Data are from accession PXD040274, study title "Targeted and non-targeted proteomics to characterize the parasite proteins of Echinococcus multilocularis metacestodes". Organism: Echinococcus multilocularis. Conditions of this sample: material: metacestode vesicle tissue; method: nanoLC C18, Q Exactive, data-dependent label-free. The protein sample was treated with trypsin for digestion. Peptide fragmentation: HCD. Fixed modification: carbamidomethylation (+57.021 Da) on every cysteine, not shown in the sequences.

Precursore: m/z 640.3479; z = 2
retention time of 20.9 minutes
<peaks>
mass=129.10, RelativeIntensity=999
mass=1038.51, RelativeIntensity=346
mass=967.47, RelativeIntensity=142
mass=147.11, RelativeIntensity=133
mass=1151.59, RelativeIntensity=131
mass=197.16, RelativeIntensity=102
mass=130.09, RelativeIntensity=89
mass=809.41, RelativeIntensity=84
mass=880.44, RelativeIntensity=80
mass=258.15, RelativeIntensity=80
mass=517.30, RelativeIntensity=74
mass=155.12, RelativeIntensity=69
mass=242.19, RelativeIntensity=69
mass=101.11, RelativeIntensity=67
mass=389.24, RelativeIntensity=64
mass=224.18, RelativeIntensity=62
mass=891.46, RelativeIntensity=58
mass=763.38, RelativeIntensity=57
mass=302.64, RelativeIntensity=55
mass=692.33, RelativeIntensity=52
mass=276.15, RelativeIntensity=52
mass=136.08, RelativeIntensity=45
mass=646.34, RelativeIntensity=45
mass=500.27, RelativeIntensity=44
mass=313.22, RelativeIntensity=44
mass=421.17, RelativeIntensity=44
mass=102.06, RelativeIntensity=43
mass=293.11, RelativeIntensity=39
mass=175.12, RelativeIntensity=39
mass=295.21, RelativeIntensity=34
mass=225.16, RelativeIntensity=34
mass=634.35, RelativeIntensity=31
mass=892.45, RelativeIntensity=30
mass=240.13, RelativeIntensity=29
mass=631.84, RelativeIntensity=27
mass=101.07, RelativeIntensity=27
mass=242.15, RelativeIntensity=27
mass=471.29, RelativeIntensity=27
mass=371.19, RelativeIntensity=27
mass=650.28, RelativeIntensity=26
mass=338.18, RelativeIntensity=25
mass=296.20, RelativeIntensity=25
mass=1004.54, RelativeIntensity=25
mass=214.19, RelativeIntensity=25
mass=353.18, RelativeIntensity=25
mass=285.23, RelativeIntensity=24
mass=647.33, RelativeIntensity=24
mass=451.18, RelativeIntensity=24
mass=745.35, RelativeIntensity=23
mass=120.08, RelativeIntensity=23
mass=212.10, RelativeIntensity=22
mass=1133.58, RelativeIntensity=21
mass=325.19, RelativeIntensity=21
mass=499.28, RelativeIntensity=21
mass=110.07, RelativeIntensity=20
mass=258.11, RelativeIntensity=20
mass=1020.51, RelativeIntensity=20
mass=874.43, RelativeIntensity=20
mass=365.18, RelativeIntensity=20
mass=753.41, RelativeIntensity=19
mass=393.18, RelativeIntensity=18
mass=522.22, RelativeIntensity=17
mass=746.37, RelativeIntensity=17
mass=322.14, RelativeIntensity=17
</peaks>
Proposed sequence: KLASAYEQLEK [99%]
PTMs: none | Chemical formula: C57H94N14O19 | Theoretical neutral mass: 1278.6820 Da | Precursor mass error: -0.6 ppm | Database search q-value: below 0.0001 | Source protein: Mitochondrial import receptor subunit tom70 (EmuJ_001104500, A0A068YET1) | Position in protein: 255-265 | Residues the ladder does not order: none
Fragment matches:
- y1, 147.11
- y2, 276.15
- y3, 389.24
- y4, 517.30
- y5, 646.34
- y6, 809.41
- y7, 880.44
- y8, 967.47
- y9, 1038.51
- y10, 1151.59
- b2, 242.19
- b3, 313.22
- b5, 471.29
- b6, 634.35
- b8, 891.46
- b9, 1004.54
- b10, 1133.58
- y1-H2O, 129.10
- y1-NH3, 130.09
- y2-H2O, 258.15
- y4-H2O, 499.28
- y4-NH3, 500.27
- y9-H2O, 1020.51
- b2-H2O, 224.18
- b2-NH3, 225.16
- b3-H2O, 295.21
- b3-NH3, 296.20
- b7-NH3, 746.37
- b8-NH3, 874.43
- a1, 101.11
- a2, 214.19
- a3, 285.23
- prec-NH3^2, 631.84
- int(QL), 242.15
- int(YE), 293.11
- int(SAY), 322.14
- int(EQL-H2O), 353.18
- int(EQL), 371.19
- int(ASAY), 393.18
- int(YEQ), 421.17
- int(SAYE), 451.18
- immonium Q, 101.07
- immonium E, 102.06
- immonium Y, 136.08